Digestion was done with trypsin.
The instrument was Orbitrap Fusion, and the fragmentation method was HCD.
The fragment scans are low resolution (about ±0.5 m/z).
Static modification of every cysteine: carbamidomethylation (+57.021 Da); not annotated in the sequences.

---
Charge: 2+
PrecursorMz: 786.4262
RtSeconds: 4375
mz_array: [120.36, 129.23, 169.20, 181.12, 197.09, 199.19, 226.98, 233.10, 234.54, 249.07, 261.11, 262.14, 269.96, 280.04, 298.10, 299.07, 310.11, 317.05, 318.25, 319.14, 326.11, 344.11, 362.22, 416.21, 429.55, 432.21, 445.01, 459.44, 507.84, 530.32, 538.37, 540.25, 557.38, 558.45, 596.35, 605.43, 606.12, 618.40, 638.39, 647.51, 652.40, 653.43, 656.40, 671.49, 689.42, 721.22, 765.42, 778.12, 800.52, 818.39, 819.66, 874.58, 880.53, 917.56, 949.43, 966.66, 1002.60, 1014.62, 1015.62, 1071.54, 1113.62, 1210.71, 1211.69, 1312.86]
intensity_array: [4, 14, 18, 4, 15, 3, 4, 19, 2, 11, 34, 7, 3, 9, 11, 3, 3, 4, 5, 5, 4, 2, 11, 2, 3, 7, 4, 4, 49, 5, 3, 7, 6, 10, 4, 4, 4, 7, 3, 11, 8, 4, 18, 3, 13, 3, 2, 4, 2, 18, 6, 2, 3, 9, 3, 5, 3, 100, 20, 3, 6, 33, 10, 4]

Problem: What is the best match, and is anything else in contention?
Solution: IFTPVPVEAADLGSR, 99%

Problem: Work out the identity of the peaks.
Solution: y(4) (432.21) | y(6) (618.40) | y(7) (689.42) | y(8) (818.39) | y(9) (917.56) | y(10) (1014.62) | y(10)(2+) (507.84) | y(11) (1113.62) | y(11)(2+) (557.38) | y(12) (1210.71) | y(13)(2+) (656.40) | b(2) (261.11) | b(3) (362.22) | b(5) (558.45) | y(7)-H2O (671.49) | y(8)-H2O (800.52) | y(13)-H2O(2+) (647.51) | b(6)-NH3 (638.39) | a(2) (233.10) | y(10) iso1 (1015.62) | y(12) iso1 (1211.69)